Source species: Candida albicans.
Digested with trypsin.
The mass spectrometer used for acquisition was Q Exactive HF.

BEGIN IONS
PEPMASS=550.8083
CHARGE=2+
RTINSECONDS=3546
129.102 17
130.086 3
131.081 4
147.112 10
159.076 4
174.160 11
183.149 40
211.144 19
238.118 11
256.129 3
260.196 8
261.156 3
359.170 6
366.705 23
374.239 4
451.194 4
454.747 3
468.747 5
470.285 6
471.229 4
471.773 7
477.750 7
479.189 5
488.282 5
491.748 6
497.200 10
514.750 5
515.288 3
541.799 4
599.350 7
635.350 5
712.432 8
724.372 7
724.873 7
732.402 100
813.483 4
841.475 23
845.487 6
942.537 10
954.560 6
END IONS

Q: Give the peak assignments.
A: 147.112 y1, 261.156 y3, 374.239 y4, 488.282 y5, 635.350 y6, 732.402 y7, 366.705 y7++, 845.487 y8, 942.537 y9, 471.773 y9++, 159.076 b2, 256.129 b3, 129.102 y1-H2O, 130.086 y1-NH3, 238.118 b3-H2O, 131.081 a2, 541.799 parent-H2O++, 183.149 internal PL-CO, 211.144 internal PL, 359.170 internal PFN

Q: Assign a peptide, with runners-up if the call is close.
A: GTPLPFNLGGK
Estimated confidence: 99%

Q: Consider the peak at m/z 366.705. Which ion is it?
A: The peak at m/z 366.705 comes from y7++, that is, the last 7 residues (PFNLGGK), charge 2+.

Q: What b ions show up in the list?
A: b2 and b3.

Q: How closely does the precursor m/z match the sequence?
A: The mass error is -0.5 ppm, as the calculated m/z is 550.8086.